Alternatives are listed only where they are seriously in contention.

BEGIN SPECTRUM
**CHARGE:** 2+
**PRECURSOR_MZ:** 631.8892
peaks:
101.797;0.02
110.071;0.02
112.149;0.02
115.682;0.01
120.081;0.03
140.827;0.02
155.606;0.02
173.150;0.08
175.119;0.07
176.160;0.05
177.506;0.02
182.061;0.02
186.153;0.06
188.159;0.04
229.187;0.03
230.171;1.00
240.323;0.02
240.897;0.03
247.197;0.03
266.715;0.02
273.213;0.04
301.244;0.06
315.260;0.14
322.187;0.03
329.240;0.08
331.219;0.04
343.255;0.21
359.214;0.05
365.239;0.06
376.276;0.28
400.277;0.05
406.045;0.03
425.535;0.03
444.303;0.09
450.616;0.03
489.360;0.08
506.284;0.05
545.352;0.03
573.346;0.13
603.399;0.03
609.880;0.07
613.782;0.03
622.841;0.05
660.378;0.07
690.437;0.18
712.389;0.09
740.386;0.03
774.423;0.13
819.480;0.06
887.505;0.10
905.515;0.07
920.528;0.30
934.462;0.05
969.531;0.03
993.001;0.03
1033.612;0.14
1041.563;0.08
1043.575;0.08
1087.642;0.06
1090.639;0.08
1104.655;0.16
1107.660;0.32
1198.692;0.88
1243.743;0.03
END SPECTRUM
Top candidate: [TMT6plex]-LTESNLK[TMT6plex] 99%
Elemental formula: C50[13C]8H101N11[15N]2O17 | Intensity explained: 45% | Bond coverage: 6 of 6 | Residues whose order the peaks leave open: none
Interpreted peaks:
| m/z | ion |
|---|---|
| 376.276 | y1 |
| 489.360 | y2 |
| 603.399 | y3 |
| 690.437 | y4 |
| 819.480 | y5 |
| 920.528 | y6 |
| 343.255 | b1 |
| 444.303 | b2 |
| 573.346 | b3 |
| 660.378 | b4 |
| 774.423 | b5 |
| 887.505 | b6 |
| 315.260 | a1 |
| 545.352 | a3 |
| 230.171 | cleaved tag |

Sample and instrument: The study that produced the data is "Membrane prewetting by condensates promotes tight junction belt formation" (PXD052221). Organism: Canis lupus familiaris. Experimental condition: strain: MDCK-II. The sample was digested using trypsin. The mass spectrometer used for acquisition was Orbitrap Fusion Lumos.